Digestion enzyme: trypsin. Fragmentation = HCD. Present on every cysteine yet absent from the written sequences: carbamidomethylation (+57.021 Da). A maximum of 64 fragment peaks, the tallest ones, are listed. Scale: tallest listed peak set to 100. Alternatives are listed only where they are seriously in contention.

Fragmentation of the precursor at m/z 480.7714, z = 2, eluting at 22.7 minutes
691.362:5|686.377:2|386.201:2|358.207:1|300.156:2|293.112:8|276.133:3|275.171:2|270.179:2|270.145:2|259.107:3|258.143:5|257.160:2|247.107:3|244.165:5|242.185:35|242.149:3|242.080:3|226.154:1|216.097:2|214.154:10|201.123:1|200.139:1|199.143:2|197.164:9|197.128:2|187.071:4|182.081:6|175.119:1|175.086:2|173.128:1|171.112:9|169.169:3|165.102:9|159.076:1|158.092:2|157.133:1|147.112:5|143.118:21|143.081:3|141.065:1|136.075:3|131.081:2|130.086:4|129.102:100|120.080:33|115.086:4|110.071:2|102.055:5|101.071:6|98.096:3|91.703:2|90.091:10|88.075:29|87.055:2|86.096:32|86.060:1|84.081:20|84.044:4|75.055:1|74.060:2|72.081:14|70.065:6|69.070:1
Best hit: unknown
Precursor neutral mass: 959.528 Da